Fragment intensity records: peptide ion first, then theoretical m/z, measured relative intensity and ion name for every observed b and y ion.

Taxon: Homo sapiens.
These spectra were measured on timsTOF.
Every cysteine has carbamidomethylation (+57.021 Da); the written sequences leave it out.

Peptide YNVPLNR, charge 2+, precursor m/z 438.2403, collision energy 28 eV
499.299; 1000 <y4+>
289.162; 353 <y2+>
402.246; 337 <y3+>
712.410; 317 <y6+>
278.114; 288 <b2+>
598.367; 180 <y5+>

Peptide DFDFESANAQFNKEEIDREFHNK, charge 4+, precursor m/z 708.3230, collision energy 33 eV
1045.506; 1000 <y17++>
917.448; 965 <y14++>
952.966; 786 <y15++>
415.717; 699 <y6++>
378.130; 682 <b3+>
1009.988; 549 <y16++>
722.863; 382 <y11++>
674.326; 364 <y5+>
594.294; 347 <y9++>
1125.448; 341 <b10+>
1153.543; 318 <y19++>
658.815; 272 <y10++>
779.884; 191 <y12++>
398.215; 179 <y3+>
945.454; 168 <y7+>
525.198; 121 <b4+>

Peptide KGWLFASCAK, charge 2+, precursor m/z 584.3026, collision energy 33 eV
982.482; 1000 <y8+>
796.402; 707 <y7+>
372.203; 617 <b3+>
485.287; 549 <b4+>
632.355; 504 <b5+>
465.213; 489 <y4+>
683.318; 459 <y6+>
536.250; 436 <y5+>
1039.503; 353 <y9+>
703.393; 271 <b6+>
790.425; 226 <b7+>
1021.492; 68 <b9+>

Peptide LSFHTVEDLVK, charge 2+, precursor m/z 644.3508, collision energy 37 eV
929.436; 1000 <b8+>
603.335; 619 <y5+>
685.367; 602 <b6+>
485.251; 542 <b4+>
586.298; 542 <b5+>
702.403; 508 <y6+>
474.292; 491 <y4+>
814.409; 398 <b7+>
803.451; 381 <y7+>
940.510; 288 <y8+>
1141.589; 271 <b10+>
1042.520; 186 <b9+>
1087.578; 153 <y9+>

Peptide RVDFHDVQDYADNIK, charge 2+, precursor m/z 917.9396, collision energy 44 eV
723.367; 1000 <y6+>
518.272; 591 <b4+>
489.267; 547 <y4+>
869.426; 547 <b7+>
966.453; 540 <y8+>
997.485; 299 <b8+>
838.394; 270 <y7+>
1065.521; 263 <y9+>
770.358; 234 <b6+>
1112.512; 219 <b9+>
1346.612; 146 <b11+>

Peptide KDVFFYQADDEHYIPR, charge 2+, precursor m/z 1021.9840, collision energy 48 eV
343.198; 1000 <b3+>
490.266; 908 <b4+>
548.319; 862 <y4+>
800.398; 782 <b6+>
1044.474; 747 <y8+>
385.256; 724 <y3+>
637.334; 621 <b5+>
1114.520; 586 <b9+>
685.378; 529 <y5+>
1406.634; 322 <y11+>
929.448; 115 <y7+>